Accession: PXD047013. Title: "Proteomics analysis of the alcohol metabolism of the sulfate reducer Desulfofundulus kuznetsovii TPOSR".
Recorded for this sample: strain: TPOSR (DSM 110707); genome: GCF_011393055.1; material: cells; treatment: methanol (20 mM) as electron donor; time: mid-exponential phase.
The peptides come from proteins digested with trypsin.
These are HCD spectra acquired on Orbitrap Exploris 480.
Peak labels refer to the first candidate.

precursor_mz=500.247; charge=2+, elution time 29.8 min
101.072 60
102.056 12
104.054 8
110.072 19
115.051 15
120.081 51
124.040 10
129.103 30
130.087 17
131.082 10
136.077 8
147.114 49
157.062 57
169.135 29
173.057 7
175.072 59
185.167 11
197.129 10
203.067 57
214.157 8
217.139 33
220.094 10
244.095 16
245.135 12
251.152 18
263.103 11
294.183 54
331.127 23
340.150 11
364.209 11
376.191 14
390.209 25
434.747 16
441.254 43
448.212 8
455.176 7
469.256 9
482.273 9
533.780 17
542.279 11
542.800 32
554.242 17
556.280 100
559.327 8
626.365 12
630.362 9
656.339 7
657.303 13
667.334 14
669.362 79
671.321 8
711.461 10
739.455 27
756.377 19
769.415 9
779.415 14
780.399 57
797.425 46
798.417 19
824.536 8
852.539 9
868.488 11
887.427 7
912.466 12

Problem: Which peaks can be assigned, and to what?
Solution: [(147.114, "y1+"), (294.183, "y2+"), (441.254, "y3+"), (556.280, "y4+"), (669.362, "y5+"), (797.425, "y6+"), (203.067, "b2+"), (331.127, "b3+"), (129.103, "y1-H2O+"), (130.087, "y1-NH3+"), (779.415, "y6-H2O+"), (780.399, "y6-NH3+"), (390.209, "y6-H2O++"), (448.212, "y7-NH3++"), (175.072, "a2+"), (244.095, "DQ internal"), (263.103, "DF internal"), (376.191, "IDF internal"), (101.072, "imm. Q"), (120.081, "imm. F")]

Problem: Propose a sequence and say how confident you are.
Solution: SDQIDFFK
Reliability: 0.99

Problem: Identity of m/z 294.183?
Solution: m/z 294.183 is assigned as y2+, that is, the last 2 residues (FK), charge 1+.

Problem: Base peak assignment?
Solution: Assignment for m/z 556.280: y4+, i.e. the last 4 residues (DFFK), charge 1+.